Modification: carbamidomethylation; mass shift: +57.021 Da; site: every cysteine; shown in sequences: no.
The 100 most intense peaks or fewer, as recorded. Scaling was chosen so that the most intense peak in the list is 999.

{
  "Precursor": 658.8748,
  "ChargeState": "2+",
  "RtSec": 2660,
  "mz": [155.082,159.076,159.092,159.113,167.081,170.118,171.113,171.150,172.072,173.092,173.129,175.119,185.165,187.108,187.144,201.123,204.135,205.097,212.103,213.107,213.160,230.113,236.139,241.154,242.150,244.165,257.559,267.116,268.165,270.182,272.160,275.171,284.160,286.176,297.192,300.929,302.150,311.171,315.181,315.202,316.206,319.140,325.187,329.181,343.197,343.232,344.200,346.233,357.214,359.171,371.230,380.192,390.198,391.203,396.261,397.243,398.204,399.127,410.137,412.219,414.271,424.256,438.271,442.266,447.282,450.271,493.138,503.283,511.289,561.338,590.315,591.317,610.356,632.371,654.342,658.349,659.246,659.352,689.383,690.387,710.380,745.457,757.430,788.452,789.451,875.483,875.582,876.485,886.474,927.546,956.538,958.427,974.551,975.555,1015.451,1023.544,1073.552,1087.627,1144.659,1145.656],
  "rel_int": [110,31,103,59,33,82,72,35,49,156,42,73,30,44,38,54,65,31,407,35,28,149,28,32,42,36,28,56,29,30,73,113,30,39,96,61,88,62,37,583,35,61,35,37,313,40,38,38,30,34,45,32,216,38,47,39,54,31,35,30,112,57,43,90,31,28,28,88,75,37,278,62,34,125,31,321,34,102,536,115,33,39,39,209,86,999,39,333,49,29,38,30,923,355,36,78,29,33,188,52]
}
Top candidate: ATGIVSVVSIDAGK
Confidence: confident
Mods: none; Theoretical neutral mass: 1315.7347 Da; Precursor mass error: +0.2 ppm; Explained intensity: 73%; Residues the ladder does not order: A1-T2, G13-K14
Ion assignments:
ion	m/z
b2-H2O+	155.08
int. TG	159.08
int. GI	171.11
b2+	173.09
int. SI-CO	173.13
int. IV-CO	185.17
y2-NH3+	187.11
int. SI	201.12
y2+	204.14
b3-H2O+	212.10
b3-H2O+ isotope	213.11
int. IV	213.16
b3+	230.11
int. VSV-H2O	268.17
int. GIV	270.18
int. TGI	272.16
y3+	275.17
int. VSV	286.18
a4+	315.20
a4+ isotope	316.21
b4-H2O+	325.19
b4+	343.20
b4+ isotope	344.20
int. GIVS	357.21
int. TGIV	371.23
y4+	390.20
y4+ isotope	391.20
a5+	414.27
b5-H2O+	424.26
b5+	442.27
y5+	503.28
b6-H2O+	511.29
y6+	590.32
y6+ isotope	591.32
b7-H2O+	610.36
y7+	689.38
y7+ isotope	690.39
y8+	788.45
y8+ isotope	789.45
y9+	875.48
y9+ isotope	876.49
b10+	927.55
y10-H2O+	956.54
y10+	974.55
y10+ isotope	975.56
y11+	1087.63
y12+	1144.66
y12+ isotope	1145.66

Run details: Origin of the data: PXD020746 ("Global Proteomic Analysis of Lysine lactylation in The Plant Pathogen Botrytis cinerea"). Sample details: organism: Botrytis cinerea; strain: B05.10; material: mycelium; genotype: wild type; medium: YEPD; extract: anti-lactyllysine enriched tryptic peptides. The proteins were cleaved with trypsin. Spectra from Q Exactive HF, fragmentation method HCD.